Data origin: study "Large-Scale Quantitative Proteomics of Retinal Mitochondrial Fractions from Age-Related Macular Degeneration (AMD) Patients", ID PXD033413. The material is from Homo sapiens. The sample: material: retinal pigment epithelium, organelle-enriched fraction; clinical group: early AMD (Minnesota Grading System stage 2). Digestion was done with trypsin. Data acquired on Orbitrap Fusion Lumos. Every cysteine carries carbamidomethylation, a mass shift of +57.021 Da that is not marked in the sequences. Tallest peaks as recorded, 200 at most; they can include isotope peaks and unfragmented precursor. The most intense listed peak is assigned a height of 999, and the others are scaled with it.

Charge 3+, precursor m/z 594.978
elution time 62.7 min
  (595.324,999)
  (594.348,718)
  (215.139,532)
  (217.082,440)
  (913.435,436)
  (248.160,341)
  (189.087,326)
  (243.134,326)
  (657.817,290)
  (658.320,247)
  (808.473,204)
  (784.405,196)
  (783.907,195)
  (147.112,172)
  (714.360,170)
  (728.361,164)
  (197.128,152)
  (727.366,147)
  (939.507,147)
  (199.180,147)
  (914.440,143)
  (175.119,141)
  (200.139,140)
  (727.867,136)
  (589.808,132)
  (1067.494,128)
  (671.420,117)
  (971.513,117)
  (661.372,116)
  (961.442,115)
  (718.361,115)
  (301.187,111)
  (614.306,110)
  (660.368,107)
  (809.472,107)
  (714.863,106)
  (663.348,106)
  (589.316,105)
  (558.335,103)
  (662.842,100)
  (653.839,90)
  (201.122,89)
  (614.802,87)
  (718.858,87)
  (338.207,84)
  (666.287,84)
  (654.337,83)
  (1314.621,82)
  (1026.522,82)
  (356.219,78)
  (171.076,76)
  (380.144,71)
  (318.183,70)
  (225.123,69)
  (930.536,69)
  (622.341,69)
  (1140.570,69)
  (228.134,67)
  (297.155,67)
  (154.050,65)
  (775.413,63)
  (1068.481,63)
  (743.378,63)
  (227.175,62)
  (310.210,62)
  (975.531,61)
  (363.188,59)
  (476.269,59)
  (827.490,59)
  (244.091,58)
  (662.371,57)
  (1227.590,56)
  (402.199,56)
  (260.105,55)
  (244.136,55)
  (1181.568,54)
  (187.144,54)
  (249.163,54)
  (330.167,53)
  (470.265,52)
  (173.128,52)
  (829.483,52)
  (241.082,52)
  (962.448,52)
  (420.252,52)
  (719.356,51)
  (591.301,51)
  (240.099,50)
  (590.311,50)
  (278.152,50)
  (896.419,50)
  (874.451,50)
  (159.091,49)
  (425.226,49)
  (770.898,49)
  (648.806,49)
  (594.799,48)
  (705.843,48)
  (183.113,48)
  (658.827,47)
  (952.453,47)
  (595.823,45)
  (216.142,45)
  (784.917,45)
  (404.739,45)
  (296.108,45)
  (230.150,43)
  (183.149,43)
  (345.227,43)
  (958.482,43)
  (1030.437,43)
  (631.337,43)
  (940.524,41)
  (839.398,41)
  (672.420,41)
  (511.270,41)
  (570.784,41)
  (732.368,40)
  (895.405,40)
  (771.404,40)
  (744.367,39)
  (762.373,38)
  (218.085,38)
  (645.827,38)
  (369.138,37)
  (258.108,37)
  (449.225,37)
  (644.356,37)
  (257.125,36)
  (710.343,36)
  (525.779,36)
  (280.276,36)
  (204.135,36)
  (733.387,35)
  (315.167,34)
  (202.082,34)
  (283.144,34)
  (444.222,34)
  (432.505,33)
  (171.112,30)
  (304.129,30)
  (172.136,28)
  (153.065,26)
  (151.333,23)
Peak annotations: a2 = 215.139, y8 = 913.435, y2 = 248.160, b2 = 243.134, y12++ = 657.817, y12++ isotope = 658.320, y1 = 147.112, y13++ = 714.360, y6 = 728.361, y8 isotope = 914.440, y11++ = 614.306, y13++ isotope = 714.863, y11++ isotope = 614.802, b3-H2O = 338.207, y12 = 1314.621, y9 = 1026.522, b3 = 356.219, b2-H2O = 225.123, y10 = 1140.570, int. SNI-H2O = 297.155, y3 = 363.188, y4 = 476.269, y11 = 1227.590, int. LSSN = 402.199, b2 isotope = 244.136, y2 isotope = 249.163, int. LDT = 330.167, y5 = 591.301, y8-NH3 = 896.419, y14++ = 770.898, y12-H2O++ = 648.806, y13-NH3++ = 705.843, y12++ 2nd isotope = 658.827, a2 isotope = 216.142, y2-H2O = 230.150, y7-NH3 = 839.398, y10++ = 570.784, y14++ isotope = 771.404, b12-NH3++ = 645.827, y6-H2O = 710.343, int. SNI = 315.167
What it could be: {"ELILSSNIGQHDLDTK": "confident, 99%"}
Modified residues: none
Calculated mass: 1781.9159 Da
Bonds covered: 13 of 15
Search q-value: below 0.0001
From protein: Translation initiation factor IF-3, mitochondrial (MTIF3, Q9H2K0)
Protein positions: 160-175
Species: Homo sapiens
Measured neutral mass: 1781.912 Da
Residues the ladder does not order: E1-L2, G9-Q10